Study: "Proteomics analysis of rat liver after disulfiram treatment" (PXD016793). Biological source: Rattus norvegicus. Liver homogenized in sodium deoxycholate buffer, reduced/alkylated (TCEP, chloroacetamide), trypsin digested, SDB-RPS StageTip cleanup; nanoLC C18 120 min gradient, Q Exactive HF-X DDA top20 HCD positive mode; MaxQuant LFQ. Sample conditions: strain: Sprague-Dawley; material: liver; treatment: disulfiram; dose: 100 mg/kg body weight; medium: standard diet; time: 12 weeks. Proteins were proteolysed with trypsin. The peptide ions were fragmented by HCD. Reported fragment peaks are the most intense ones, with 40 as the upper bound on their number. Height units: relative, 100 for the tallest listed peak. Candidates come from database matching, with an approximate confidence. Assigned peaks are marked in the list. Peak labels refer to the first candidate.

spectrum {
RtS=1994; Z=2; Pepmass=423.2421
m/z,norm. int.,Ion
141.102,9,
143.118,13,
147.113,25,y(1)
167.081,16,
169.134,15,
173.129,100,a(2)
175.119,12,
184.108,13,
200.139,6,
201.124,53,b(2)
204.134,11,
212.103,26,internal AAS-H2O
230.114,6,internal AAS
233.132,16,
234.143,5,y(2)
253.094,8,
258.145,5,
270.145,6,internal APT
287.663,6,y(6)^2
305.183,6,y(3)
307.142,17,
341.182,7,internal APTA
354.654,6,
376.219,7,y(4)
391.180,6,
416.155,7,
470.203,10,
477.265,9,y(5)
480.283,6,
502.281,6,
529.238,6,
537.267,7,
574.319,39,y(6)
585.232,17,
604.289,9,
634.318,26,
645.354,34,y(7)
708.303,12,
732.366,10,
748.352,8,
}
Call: SLAPTAASK
Estimated confidence: 99%
Other possibilities: none close
Calculated monoisotopic mass: 844.4654 Da; Explained intensity: 54%; Bond coverage: 7 of 8